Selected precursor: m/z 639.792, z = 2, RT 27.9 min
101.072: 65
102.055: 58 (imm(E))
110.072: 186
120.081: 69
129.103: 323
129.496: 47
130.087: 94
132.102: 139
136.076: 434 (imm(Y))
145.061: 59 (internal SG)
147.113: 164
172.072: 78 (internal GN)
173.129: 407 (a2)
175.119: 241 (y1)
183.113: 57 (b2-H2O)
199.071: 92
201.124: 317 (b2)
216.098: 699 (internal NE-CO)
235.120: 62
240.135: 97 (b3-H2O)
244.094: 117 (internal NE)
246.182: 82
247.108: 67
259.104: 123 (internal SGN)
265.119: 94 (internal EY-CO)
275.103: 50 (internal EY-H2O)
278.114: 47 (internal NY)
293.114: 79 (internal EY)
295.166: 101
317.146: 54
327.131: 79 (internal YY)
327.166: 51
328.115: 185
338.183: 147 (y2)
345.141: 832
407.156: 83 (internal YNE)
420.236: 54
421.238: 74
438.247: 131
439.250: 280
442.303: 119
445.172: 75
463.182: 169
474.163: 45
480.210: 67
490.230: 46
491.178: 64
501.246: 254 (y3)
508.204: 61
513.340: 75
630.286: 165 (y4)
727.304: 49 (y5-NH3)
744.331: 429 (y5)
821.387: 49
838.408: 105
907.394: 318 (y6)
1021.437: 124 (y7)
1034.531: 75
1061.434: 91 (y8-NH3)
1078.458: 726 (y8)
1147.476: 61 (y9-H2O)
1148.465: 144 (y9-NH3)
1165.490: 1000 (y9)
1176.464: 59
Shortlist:
- ISGNYNEYYR - firm
Intensity explained: 61%
Bond coverage: 9 of 9
From protein: 26S proteasome non-ATPase regulatory subunit 13 (LOC116293555, A0A6P8HMC1)
Residues the ladder does not order: none

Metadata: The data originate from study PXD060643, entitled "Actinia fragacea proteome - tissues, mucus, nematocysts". The analysed material came from Actinia fragacea. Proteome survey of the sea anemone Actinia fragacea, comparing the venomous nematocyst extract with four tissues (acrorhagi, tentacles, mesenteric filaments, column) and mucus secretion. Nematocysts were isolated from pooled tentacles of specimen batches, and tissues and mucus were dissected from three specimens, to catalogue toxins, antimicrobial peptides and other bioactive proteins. Conditions of this sample: extract: SDT buffer protein extract, trypsin digest. Digestion protease: trypsin. Fragmentation by HCD; spectra measured on Q Exactive HF.